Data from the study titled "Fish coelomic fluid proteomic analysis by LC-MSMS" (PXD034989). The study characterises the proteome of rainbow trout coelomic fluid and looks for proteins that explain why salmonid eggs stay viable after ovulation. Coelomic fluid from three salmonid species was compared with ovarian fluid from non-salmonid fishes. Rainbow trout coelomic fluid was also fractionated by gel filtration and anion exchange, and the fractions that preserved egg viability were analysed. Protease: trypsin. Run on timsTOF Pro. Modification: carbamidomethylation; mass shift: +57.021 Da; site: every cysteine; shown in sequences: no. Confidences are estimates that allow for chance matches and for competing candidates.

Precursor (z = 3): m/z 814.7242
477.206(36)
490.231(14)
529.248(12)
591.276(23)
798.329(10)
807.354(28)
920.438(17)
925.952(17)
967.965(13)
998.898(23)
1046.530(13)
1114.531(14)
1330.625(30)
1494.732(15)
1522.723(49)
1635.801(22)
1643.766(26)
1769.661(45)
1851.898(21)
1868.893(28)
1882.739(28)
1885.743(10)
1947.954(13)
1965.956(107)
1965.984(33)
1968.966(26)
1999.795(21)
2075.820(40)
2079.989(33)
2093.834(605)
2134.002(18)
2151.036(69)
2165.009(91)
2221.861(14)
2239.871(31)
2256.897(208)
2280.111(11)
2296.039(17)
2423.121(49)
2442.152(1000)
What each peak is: 490.231: y4 | 591.276: y5 +T | 807.354: y7 +TD | 920.438: y8 +L | 529.248: y9²⁺ +H | 1330.625: y12 +SSV | 1643.766: y15 +PTD | 1868.893: y17 +PK | 1965.956: y18 +P | 2079.989: y19 +N | 2151.036: y20 +A | 477.206: b4 | 1522.723: b14 | 1635.801: b15 +L | 1851.898: b17 +TD | 2165.009: b20 +TPD | 2296.039: b21 +M | 925.952: y17-H2O²⁺ | 1947.954: y18-H2O | 2134.002: y20-NH3 | 967.965: b18-H2O²⁺ | 1494.732: a14 | 2442.152: p
Sequence: YQANPPKPTDSSVHLTDTPDMK
Reliability: 0.99
PTMs: none
Formula: C105H164N28O37S
Monoisotopic mass: 2441.1533 Da
Bond coverage: 13 of 21
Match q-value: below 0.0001
Observed mass: 2441.151 Da
Order not fixed by the main ion series: Y1-Q2, P6-K7, P8-D10, S11-V13, T16-D17, P19-D20